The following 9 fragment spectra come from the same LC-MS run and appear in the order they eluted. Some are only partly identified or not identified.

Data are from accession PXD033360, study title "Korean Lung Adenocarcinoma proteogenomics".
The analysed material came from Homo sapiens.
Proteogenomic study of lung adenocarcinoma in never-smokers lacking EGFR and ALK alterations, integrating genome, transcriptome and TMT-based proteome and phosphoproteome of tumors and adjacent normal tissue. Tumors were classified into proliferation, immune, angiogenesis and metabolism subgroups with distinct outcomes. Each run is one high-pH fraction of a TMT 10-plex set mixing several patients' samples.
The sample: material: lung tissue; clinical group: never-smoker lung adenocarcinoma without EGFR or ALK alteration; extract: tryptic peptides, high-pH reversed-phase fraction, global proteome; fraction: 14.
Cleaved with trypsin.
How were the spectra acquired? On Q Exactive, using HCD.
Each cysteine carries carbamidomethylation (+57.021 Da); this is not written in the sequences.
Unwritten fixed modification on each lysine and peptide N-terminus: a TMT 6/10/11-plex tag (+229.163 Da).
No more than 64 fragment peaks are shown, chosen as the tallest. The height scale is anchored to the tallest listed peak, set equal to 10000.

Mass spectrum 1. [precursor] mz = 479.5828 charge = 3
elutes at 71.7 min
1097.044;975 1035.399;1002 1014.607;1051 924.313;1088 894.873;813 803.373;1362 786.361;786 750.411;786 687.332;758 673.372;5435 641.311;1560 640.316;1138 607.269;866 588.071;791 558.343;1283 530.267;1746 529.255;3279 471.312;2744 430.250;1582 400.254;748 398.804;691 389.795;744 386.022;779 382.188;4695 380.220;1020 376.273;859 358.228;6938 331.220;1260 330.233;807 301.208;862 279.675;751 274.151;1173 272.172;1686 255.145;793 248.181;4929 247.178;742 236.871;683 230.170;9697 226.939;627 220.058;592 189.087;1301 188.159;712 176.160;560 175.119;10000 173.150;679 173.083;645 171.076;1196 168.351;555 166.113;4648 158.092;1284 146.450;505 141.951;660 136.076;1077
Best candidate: QLSDSESERR at M+1
Certainty: very high
Mods: only the fixed ones | Calculated monoisotopic mass: 1434.7266 Da | Backbone bonds with an ion: 7 of 9 | Neutral mass: 1435.727 Da (M+1 peak)
Ions assigned:
m/z 158.09: y1-NH3
m/z 166.11: y2++
m/z 175.12: y1
m/z 230.17: whole tag
m/z 274.15: y4++
m/z 330.23: a1
m/z 331.22: y2
m/z 358.23: b1
m/z 382.19: y6++
m/z 471.31: b2
m/z 530.27: y4-NH3
m/z 558.34: b3
m/z 673.37: b4

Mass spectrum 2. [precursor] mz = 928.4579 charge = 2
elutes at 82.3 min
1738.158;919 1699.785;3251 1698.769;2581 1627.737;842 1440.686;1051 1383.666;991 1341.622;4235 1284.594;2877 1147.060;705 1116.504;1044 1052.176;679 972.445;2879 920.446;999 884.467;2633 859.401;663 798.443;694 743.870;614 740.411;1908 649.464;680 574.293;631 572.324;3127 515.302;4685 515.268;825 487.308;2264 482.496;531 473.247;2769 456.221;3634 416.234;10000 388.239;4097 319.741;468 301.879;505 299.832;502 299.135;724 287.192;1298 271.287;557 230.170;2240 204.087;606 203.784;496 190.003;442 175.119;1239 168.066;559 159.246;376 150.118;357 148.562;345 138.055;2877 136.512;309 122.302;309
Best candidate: GEVGPAGSP(ox)GSNGAP(ox)GQR
Certainty: moderate
Neutral mass: 1854.901 Da
Ions assigned:
m/z 175.12: y1
m/z 230.17: whole tag
m/z 287.19: b1
m/z 299.14: int P(ox)GQ
m/z 388.24: a2
m/z 416.23: b2
m/z 456.22: y4-NH3
m/z 473.25: y4
m/z 487.31: a3
m/z 515.30: b3
m/z 572.32: b4
m/z 740.41: b6
m/z 859.40: y9
m/z 884.47: b8
m/z 972.45: y10
m/z 1116.50: y12
m/z 1284.59: y14
m/z 1341.62: y15
m/z 1383.67: b14
m/z 1440.69: y16

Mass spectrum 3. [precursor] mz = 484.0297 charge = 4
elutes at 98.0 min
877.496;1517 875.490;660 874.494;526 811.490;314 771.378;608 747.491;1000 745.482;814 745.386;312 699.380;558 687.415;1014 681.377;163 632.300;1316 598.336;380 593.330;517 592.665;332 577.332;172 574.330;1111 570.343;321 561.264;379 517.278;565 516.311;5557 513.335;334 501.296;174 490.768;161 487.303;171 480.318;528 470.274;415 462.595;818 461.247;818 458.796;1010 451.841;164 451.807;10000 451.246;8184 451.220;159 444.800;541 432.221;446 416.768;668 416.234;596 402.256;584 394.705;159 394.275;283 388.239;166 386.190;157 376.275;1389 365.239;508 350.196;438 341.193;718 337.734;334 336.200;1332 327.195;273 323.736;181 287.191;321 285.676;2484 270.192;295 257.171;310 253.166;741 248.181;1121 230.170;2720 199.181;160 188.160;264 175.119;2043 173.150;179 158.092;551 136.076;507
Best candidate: SKIEDIRAEQER at M+1
Certainty: very high
Mods: only the fixed ones | Calculated monoisotopic mass: 1931.0842 Da | Backbone bonds with an ion: 9 of 11 | Protein: Interferon-induced GTP-binding protein Mx1 (MX1, P20591) | Neutral mass: 1932.090 Da (M+1 peak)
Ions assigned:
m/z 158.09: y1-NH3
m/z 175.12: y1
m/z 230.17: whole tag
m/z 337.73: b2++
m/z 386.19: y6-NH3++
m/z 394.28: b3++
m/z 394.71: y6++
m/z 432.22: y3
m/z 451.25: y7++
m/z 458.80: b4++
m/z 470.27: int IRAE
m/z 516.31: b5++
m/z 561.26: y4
m/z 632.30: y5
m/z 771.38: y6-NH3

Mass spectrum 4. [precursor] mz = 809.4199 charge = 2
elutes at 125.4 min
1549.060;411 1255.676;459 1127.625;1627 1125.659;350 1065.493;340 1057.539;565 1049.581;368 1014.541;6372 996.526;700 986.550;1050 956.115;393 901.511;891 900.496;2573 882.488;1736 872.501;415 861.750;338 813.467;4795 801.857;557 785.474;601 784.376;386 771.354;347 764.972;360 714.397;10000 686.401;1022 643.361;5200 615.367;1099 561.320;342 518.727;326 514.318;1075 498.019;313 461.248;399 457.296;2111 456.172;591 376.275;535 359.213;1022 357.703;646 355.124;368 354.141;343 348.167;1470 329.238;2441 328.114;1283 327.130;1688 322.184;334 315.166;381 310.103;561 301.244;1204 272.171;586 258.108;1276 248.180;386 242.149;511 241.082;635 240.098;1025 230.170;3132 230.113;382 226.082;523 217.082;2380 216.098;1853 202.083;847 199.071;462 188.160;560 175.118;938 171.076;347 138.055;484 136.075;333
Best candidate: VQGEAVSNIQENT
Certainty: very high
Mods: only the fixed ones | Calculated monoisotopic mass: 1616.8209 Da | Backbone bonds with an ion: 10 of 12 | Neutral mass: 1616.825 Da
Ions assigned:
m/z 202.08: int SN
m/z 216.10: y2-H2O
m/z 217.08: y2-NH3
m/z 230.11: int QE-CO
m/z 230.17: whole tag
m/z 240.10: int QE-H2O
m/z 242.15: int IQ
m/z 258.11: int QE
m/z 301.24: a1
m/z 315.17: int SNI
m/z 329.24: b1
m/z 457.30: b2
m/z 514.32: b3
m/z 615.37: a4
m/z 643.36: b4
m/z 686.40: a5
m/z 714.40: b5
m/z 785.47: a6
m/z 813.47: b6
m/z 872.50: a7
m/z 882.49: b7-H2O
m/z 900.50: b7
m/z 986.55: a8
m/z 996.53: b8-H2O
m/z 1014.54: b8
m/z 1127.63: b9
m/z 1255.68: b10

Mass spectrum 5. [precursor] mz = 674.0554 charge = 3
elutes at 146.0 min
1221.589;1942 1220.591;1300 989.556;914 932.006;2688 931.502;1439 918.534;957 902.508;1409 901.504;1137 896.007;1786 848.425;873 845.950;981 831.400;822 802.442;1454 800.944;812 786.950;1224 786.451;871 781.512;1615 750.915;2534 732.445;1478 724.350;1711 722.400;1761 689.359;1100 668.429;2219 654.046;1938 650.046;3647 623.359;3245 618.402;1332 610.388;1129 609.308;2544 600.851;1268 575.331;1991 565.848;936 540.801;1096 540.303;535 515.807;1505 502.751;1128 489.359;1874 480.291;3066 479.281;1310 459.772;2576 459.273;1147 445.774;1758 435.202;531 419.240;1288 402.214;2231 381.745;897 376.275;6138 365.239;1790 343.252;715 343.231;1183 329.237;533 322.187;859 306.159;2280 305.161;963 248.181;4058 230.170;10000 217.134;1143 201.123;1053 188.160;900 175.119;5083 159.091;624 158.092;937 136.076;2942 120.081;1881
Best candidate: VSIRLPSTSGSEGVPFR at M+2
Certainty: high
Mods: only the fixed ones | Calculated monoisotopic mass: 2017.1159 Da | Backbone bonds with an ion: 9 of 16 | Protein: Ephrin type-A receptor 2 (EPHA2, P29317) | Neutral mass: 2019.144 Da (M+2 peak)
Ions assigned:
m/z 120.08: immonium F
m/z 158.09: y1-NH3
m/z 175.12: y1
m/z 230.17: whole tag
m/z 305.16: y2-NH3
m/z 322.19: y2
m/z 329.24: b1
m/z 343.23: b4++
m/z 402.21: y3-NH3
m/z 419.24: y3
m/z 575.33: y5
m/z 668.43: b4-NH3
m/z 722.40: b12++
m/z 750.92: b13++
m/z 781.51: b5-NH3
m/z 831.40: y8-NH3
m/z 848.43: y8
m/z 1220.59: y12
m/z 1221.59: y12 isotope

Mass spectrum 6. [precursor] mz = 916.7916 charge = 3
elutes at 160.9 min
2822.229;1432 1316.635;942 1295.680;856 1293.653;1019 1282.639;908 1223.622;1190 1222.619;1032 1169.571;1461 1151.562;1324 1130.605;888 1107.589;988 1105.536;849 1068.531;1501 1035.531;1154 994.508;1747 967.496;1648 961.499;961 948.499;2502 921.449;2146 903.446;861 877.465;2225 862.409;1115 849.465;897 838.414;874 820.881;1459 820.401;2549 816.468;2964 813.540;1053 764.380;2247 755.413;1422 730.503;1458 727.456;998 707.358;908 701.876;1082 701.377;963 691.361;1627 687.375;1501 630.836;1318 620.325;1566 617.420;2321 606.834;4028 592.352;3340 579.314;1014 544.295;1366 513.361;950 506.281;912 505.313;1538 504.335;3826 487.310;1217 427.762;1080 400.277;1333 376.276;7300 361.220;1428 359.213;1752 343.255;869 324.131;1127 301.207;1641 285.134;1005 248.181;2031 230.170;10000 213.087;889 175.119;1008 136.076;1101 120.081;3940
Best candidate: LTGMQNSLM(ox)MLVDTPDYSEK at M+1
Certainty: low
Next best: LTGMQNSLMM(ox)LVDTPDYSEK at M+1 (very low); LTGMQN(deam)SLM(ox)MLVDTPDYSEK (very low)
Protein: Conserved oligomeric Golgi complex subunit 7 (COG7, P83436) | Neutral mass: 2747.353 Da (M+1 peak)
Ions assigned (best match):
m/z 136.08: immonium Y
m/z 230.17: whole tag
m/z 343.26: b1
m/z 376.28: y1
m/z 487.31: y2-H2O
m/z 505.31: y2
m/z 592.35: y3
m/z 755.41: y4
m/z 961.50: b7
m/z 967.50: y6
m/z 1282.64: y9

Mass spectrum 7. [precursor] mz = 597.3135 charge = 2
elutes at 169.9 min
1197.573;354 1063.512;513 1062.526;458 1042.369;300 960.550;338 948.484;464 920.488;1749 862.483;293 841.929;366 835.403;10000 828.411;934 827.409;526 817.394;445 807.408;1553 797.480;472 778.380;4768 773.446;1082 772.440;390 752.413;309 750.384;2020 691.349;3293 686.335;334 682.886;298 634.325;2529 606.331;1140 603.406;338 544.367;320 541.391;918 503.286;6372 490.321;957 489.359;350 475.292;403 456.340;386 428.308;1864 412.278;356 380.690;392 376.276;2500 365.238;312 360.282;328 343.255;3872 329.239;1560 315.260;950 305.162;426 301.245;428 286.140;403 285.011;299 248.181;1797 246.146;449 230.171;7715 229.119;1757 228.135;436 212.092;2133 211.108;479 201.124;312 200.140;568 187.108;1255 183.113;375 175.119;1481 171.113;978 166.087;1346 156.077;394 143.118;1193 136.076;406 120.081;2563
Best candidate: LCMGSGLNL
Certainty: very high
Mods: only the fixed ones | Calculated monoisotopic mass: 1192.6147 Da | Backbone bonds with an ion: 8 of 8 | Protein: Serotransferrin (TF, P02787) | Neutral mass: 1192.612 Da
Ions assigned:
m/z 143.12: int GL-CO
m/z 171.11: int GL
m/z 228.14: y2-H2O
m/z 229.12: y2-NH3
m/z 230.17: whole tag
m/z 246.15: y2
m/z 315.26: a1
m/z 343.26: b1
m/z 475.29: a2
m/z 503.29: b2
m/z 606.33: a3
m/z 634.33: b3
m/z 691.35: b4
m/z 750.38: a5
m/z 778.38: b5
m/z 807.41: a6
m/z 817.39: b6-H2O
m/z 835.40: b6
m/z 920.49: a7
m/z 948.48: b7
m/z 1062.53: b8

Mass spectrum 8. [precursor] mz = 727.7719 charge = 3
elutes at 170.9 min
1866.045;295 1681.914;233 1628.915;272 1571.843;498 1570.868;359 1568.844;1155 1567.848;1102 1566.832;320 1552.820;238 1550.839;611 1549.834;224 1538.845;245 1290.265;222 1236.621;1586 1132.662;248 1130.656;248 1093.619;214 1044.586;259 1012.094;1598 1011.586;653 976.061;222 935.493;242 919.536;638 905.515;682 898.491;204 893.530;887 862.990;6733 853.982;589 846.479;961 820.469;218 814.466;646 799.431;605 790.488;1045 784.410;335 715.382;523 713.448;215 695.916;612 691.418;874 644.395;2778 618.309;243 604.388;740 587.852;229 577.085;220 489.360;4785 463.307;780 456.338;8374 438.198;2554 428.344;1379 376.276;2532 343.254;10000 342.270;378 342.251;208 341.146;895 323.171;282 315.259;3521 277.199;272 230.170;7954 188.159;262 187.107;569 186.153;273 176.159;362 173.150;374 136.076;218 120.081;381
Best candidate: LIPPQDILRDVSDLK at M+1
Certainty: very high
Mods: only the fixed ones | Calculated monoisotopic mass: 2179.2982 Da | Backbone bonds with an ion: 11 of 14 | Protein: Exocyst complex component 4 (EXOC4, Q96A65) | Neutral mass: 2180.294 Da (M+1 peak)
Ions assigned:
m/z 187.11: int VS
m/z 230.17: whole tag
m/z 315.26: a1
m/z 323.17: int PPQ
m/z 341.15: int PQD
m/z 343.25: b1
m/z 376.28: y1
m/z 428.34: a2
m/z 438.20: int PPQD
m/z 456.34: b2
m/z 489.36: y2
m/z 587.85: y8++
m/z 604.39: y3
m/z 644.40: y9++
m/z 691.42: y4
m/z 695.92: b10++
m/z 790.49: y5
m/z 814.47: y12++
m/z 846.48: b13++
m/z 853.98: y13-H2O++
m/z 862.99: y13++
m/z 893.53: b6
m/z 905.52: y6
m/z 919.54: y14++
m/z 1044.59: y7-NH3

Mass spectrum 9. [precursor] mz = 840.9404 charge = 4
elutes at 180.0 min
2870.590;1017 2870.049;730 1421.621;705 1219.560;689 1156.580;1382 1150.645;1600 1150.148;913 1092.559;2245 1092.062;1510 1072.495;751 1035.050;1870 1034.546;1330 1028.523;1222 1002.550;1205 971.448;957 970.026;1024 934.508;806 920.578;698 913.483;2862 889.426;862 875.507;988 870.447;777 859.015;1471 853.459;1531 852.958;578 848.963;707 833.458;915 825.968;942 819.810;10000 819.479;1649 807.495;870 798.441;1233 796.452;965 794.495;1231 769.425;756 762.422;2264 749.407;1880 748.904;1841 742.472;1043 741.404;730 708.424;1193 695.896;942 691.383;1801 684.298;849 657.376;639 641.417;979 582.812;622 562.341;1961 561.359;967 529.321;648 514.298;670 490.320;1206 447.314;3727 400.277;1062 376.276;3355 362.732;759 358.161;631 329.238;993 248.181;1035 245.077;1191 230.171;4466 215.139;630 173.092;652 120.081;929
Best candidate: VAEQAANDLRAQVTELEDELTAAEDAK at M+2
Certainty: very high
Mods: only the fixed ones | Calculated monoisotopic mass: 3357.7306 Da | Backbone bonds with an ion: 19 of 26 | Protein: Myosin-14 (MYH14, Q7Z406) | Neutral mass: 3359.732 Da (M+2 peak)
Ions assigned:
m/z 230.17: whole tag
m/z 329.24: b1
m/z 358.16: int LED
m/z 376.28: y1
m/z 400.28: b2
m/z 447.31: y2
m/z 529.32: b3
m/z 562.34: y3
m/z 657.38: b4
m/z 691.38: y4
m/z 748.90: b12++
m/z 749.41: b12++ isotope
m/z 762.42: y5
m/z 798.44: b13++
m/z 833.46: y6
m/z 848.96: b14++
m/z 934.51: y7
m/z 970.03: b16++
m/z 1028.52: b8
m/z 1034.55: b17++
m/z 1035.05: b17++ isotope
m/z 1092.06: b18++
m/z 1092.56: b18++ isotope
m/z 1156.58: b19++